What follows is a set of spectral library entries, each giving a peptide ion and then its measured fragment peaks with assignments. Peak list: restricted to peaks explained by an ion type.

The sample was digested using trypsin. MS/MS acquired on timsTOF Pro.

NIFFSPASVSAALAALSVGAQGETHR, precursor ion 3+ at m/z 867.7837
> 375.202	27 (b3)
> 382.171	4 (int. FFS)
> 591.295	7 (b5-H2O)
> 599.284	9 (y5)
> 609.298	4 (b5)
> 727.343	6 (y6)
> 798.377	10 (y7)
> 855.402	34 (y8)
> 954.470	15 (y9)
> 1023.497	5 (y10-H2O)
> 1041.499	51 (y10)
> 1154.584	15 (y11)
> 1225.617	15 (y12)
> 1296.662	7 (y13)
> 1638.844	13 (y17)
> 1824.963	11 (y19)
> 1993.035	100 (y21)
> 2080.069	62 (y22)
> 2209.115	6 (y23-H2O)
> 2227.137	50 (y23)
> 2356.201	4 (y24-H2O)
> 2374.207	50 (y24)
Estimated probability: 0.99

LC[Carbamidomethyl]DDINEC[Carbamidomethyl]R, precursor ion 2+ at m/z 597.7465
> 246.125	2 (a2)
> 274.119	3 (b2)
> 276.063	3 (int. C[Carbamidomethyl]D)
> 318.120	4 (y2-NH3)
> 335.147	12 (y2)
> 343.158	2 (int. DIN)
> 389.147	3 (b3)
> 391.088	20 (int. C[Carbamidomethyl]DD)
> 404.122	3 (int. NEC[Carbamidomethyl])
> 446.179	3 (y3-H2O)
> 447.160	3 (y3-NH3)
> 458.185	2 (int. DDIN)
> 464.189	10 (y3)
> 476.177	6 (a4)
> 504.173	9 (b4)
> 561.207	11 (y4-NH3)
> 578.231	57 (y4)
> 691.314	51 (y5)
> 806.343	51 (y6)
> 860.351	1 (b7)
> 921.369	100 (y7)
> 1063.384	8 (y8-H2O)
> 1081.395	52 (y8)
Estimated probability: 0.99

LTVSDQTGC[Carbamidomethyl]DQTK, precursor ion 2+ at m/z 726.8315
> 296.195	6 (b3-H2O)
> 403.183	3 (int. TVSD)
> 460.193	5 (y8-H2O++)
> 491.244	5 (y4)
> 644.327	6 (b6)
> 670.286	4 (y12++)
> 708.295	67 (y6)
> 745.368	4 (b7)
> 791.326	5 (y7-H2O)
> 809.339	55 (y7)
> 919.387	10 (y8-H2O)
> 937.402	25 (y8)
> 1052.427	46 (y9)
> 1121.438	17 (y10-H2O)
> 1139.459	100 (y10)
> 1220.505	13 (y11-H2O)
> 1238.538	41 (y11)
Estimated probability: 0.99